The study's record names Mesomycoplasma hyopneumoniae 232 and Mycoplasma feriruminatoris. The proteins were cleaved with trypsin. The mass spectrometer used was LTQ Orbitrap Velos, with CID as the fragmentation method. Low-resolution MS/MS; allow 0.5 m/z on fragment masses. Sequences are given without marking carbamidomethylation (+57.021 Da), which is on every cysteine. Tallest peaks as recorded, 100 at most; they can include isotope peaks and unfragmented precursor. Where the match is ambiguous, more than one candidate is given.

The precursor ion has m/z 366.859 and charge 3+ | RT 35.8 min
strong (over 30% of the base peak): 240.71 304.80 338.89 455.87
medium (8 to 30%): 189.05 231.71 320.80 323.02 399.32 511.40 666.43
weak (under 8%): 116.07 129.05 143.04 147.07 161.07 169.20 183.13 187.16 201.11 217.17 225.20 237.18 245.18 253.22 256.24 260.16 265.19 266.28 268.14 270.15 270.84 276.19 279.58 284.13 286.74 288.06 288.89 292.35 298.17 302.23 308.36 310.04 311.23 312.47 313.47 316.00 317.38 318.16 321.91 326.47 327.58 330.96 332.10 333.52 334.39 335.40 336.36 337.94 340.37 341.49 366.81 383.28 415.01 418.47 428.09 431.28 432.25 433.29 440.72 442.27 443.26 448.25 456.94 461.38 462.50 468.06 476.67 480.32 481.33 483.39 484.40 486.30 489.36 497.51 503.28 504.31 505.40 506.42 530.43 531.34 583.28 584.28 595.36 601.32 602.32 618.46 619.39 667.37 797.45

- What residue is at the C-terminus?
  K, lysine.

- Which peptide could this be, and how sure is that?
  STIMADPVHK, 0.99

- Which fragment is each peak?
  161.07 -> a2, 189.05 -> b2, 240.71 -> y4^2+, 399.32 -> y7^2+ or b8-H2O^2+, 455.87 -> y8^2+, 480.32 -> y4, 481.33 -> y4 isotope, 504.31 -> b5, 506.42 -> y9^2+, 666.43 -> y6, 667.37 -> y6 isotope

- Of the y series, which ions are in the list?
  y4, y6, y8 and y9.